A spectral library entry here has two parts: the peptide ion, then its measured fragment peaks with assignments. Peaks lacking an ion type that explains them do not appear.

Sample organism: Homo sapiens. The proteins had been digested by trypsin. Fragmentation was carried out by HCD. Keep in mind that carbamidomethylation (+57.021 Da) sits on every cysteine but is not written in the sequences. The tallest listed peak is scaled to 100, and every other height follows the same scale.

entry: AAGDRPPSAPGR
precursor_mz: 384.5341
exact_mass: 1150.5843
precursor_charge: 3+
ms2:
  112.087: 1  # immonium R-17
  115.087: 19  # a2
  143.081: 10  # b2
  155.081: 1  # int(PG)
  158.092: 2  # y1-17
  165.101: 2  # y3(2+)
  175.119: 5  # y1
  292.660: 1  # y6(2+)
  312.166: 4  # y3-17
  329.156: 9  # int(GDR)
  329.193: 5  # y3
  341.187: 5  # y7(2+)
  410.725: 2  # y8-17(2+)
  419.237: 17  # y8(2+)
  476.750: 4  # y9(2+)
  487.261: 2  # y5
  496.257: 3  # y10-18(2+)
  505.262: 100  # y10(2+)
  531.774: 2  # y11-18(2+)
  540.780: 43  # y11(2+)
  584.314: 4  # y6
  681.366: 20  # y7
  752.372: 2  # b8
Assignment confidence: 99%

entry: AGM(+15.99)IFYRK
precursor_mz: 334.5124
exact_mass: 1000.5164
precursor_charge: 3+
ms2:
  120.081: 33  # immonium F
  129.066: 8  # b2
  129.102: 11  # y1-18
  130.086: 7  # y1-17
  136.076: 14  # immonium Y
  147.113: 8  # y1
  205.064: 45  # int(GM(+15.99))
  233.164: 6  # int(IF-28)
  261.160: 2  # int(IF)
  276.101: 8  # b3
  303.214: 8  # y2
  307.176: 10  # y4(2+)
  313.177: 4  # p-64(3+)
  318.147: 6  # int(GM(+15.99)I)
  320.172: 2  # int(YR)
  363.718: 20  # y5(2+)
  405.237: 15  # y6-64(2+)
  433.747: 65  # y7-64(2+)
  437.236: 6  # y6(2+)
  449.249: 6  # y3-17
  465.746: 32  # y7(2+)
  466.281: 46  # y3
  580.321: 2  # int(IFYR)
  596.316: 7  # y4-17
  613.346: 100  # y4
  709.406: 3  # y5-17
  726.428: 78  # y5
Assignment confidence: 99%

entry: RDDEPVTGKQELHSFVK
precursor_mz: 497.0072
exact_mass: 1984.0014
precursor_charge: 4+
ms2:
  110.071: 6  # immonium H
  129.102: 18  # y1-18
  130.086: 8  # y1-17
  147.112: 9  # y1
  186.123: 4  # int(GK)
  246.180: 5  # y2
  287.170: 2  # int(TGK)
  307.132: 8  # b5(2+)
  309.173: 4  # y5(2+)
  365.715: 4  # y6(2+)
  387.161: 22  # b3
  393.249: 3  # y3
  407.189: 3  # b7(2+)
  415.229: 3  # int(TGKQ)
  425.233: 7  # y11(3+)
  480.281: 12  # y4
  485.263: 2  # y8-18(2+)
  485.755: 3  # y8-17(2+)
  490.608: 6  # y13(3+)
  492.504: 10  # p-18(4+)
  492.755: 10  # p-18(4+) isotope
  502.581: 3  # b13(3+)
  516.204: 100  # b4
  531.592: 4  # b14(3+)
  558.314: 5  # y9(2+)
  580.620: 2  # b15(3+)
  586.823: 15  # y10(2+)
  613.256: 13  # b5
  613.641: 2  # b16(3+)
  617.339: 9  # y5
  628.840: 5  # y11-17(2+)
  637.347: 49  # y11(2+)
  684.328: 5  # a6
  684.838: 2  # b12(2+)
  686.881: 7  # y12(2+)
  712.323: 15  # b6
  730.424: 4  # y6
  735.403: 3  # y13(2+)
  813.370: 2  # b7
  859.465: 6  # y7
  870.398: 3  # b8
  969.515: 2  # y8-18
  970.497: 3  # y8-17
  987.524: 8  # y8
Assignment confidence: 99%

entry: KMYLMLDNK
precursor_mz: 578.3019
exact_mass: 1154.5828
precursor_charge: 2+
ms2:
  101.108: 7  # a1
  104.053: 5  # immonium M
  129.102: 100  # y1-18
  130.087: 10  # y1-17
  136.076: 30  # immonium Y
  147.113: 22  # y1
  244.131: 5  # y2-17
  260.145: 6  # b2
  261.156: 25  # y2
  376.184: 15  # y3
  408.194: 13  # int(MYL)
  423.212: 10  # b3
  489.271: 8  # y4
  569.305: 4  # p-18(2+)
  620.311: 15  # y5
  733.390: 18  # y6
  896.453: 48  # y7
  1027.493: 25  # y8
Assignment confidence: 90%

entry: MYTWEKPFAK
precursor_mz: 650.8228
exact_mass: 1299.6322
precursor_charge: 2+
ms2:
  129.103: 17  # y1-18
  130.086: 12  # y1-17
  136.076: 10  # immonium Y
  147.113: 22  # y1
  159.092: 5  # immonium W
  218.150: 13  # y2
  260.140: 9  # int(TW-28)
  265.118: 6  # int(YT)
  267.116: 100  # a2
  288.135: 12  # int(TW)
  295.112: 37  # b2
  316.167: 5  # int(PFA)
  365.218: 4  # y3
  378.149: 9  # b3-18
  396.159: 27  # b3
  444.262: 9  # y4-18
  462.272: 54  # y4
  495.256: 19  # y8-17(2+)
  503.771: 16  # y8(2+)
  564.226: 6  # b4-18
  590.368: 29  # y5
  693.267: 7  # b5-18
  701.401: 9  # y6-18
  711.285: 4  # b5
  719.409: 34  # y6
  905.490: 38  # y7
  1006.537: 52  # y8
  1169.598: 9  # y9
Assignment confidence: 99%